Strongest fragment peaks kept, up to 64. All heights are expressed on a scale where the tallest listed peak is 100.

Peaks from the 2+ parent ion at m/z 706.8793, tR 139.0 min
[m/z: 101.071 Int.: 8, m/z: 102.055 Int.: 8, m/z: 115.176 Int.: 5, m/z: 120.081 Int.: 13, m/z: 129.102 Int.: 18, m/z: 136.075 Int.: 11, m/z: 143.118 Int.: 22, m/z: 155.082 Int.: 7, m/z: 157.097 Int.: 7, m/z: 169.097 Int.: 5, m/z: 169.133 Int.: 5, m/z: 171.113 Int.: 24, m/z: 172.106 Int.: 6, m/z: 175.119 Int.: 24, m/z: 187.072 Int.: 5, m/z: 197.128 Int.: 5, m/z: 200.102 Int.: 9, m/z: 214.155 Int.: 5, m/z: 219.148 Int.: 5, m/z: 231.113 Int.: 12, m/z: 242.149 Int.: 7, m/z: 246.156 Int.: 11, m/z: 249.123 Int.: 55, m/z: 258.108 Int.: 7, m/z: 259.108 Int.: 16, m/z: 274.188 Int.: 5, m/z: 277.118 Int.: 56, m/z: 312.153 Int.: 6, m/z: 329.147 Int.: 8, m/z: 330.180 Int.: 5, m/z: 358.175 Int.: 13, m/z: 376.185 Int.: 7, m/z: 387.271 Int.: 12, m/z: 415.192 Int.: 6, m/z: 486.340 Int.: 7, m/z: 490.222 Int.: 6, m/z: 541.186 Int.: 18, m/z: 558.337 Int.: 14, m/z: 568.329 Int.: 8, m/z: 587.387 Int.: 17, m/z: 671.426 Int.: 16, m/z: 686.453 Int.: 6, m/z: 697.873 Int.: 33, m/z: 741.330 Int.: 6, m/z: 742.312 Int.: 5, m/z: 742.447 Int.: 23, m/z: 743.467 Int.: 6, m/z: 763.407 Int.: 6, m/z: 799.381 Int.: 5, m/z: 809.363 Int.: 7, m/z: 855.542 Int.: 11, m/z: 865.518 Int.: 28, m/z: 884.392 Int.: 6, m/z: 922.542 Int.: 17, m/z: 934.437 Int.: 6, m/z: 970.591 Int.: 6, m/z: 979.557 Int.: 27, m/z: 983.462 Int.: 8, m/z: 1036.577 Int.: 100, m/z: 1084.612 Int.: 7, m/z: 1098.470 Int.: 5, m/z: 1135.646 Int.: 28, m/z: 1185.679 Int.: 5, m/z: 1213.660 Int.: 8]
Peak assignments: y1 = 175.119 | y2 = 246.156 | y5 = 558.337 | y6 = 671.426 | y7 = 742.447 | y8 = 855.542 | y10 = 1084.612 | y11 = 1213.660 | b2 = 200.102 | b3 = 329.147 | b5-NH3 = 541.186 | a1 = 101.071 | a2 = 172.106 | precursor-H2O^2 = 697.873 | immonium E = 102.055
Assignment: QAENDLALAQLAR (confident, 99%)
Modified residues: none
Mass error: +1.5 ppm
Cleavages seen: 8 of 12
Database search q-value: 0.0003
Precursor neutral mass: 1411.744 Da
Order taken from the database: Q1-A2, N4-D5, A9-L11

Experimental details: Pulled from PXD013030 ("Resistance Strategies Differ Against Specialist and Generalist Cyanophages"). Sample conditions: organism: Synechococcus; treatment: cyanophage infection. Digestion of the proteins employed trypsin. MS2 spectra: HCD, acquired on Q Exactive.